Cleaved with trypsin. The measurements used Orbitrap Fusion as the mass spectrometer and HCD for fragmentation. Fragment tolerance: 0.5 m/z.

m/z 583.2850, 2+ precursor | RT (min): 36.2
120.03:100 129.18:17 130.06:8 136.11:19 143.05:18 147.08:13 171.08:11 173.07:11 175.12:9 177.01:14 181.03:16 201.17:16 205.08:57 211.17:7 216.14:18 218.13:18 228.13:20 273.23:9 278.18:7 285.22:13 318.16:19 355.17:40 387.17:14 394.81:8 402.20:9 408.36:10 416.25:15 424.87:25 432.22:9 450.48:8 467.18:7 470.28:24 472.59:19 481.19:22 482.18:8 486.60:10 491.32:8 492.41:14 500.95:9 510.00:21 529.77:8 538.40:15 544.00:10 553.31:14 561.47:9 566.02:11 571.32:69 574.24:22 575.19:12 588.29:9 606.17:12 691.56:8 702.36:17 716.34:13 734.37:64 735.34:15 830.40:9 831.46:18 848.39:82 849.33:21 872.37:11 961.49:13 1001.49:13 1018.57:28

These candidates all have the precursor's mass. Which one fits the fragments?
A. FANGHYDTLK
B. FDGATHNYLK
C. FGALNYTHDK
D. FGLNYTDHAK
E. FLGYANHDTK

Choice D, FGLNYTDHAK.

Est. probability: 99%
Fragment ions: 147.08 = y1, 218.13 = y2, 355.17 = y3, 470.28 = y4, 571.32 = y5, 734.37 = y6, 848.39 = y7, 424.87 = y7++, 961.49 = y8, 1018.57 = y9, 510.00 = y9++, 205.08 = b2, 318.16 = b3, 432.22 = b4, 129.18 = y1-H2O, 201.17 = y2-NH3, 553.31 = y5-H2O, 716.34 = y6-H2O, 830.40 = y7-H2O, 177.01 = a2, 1001.49 = b9-H2O or y9-NH3, 574.24 = precursor-H2O++, 136.11 = imm(Y), 735.34 = y6 iso1, 849.33 = y7 iso1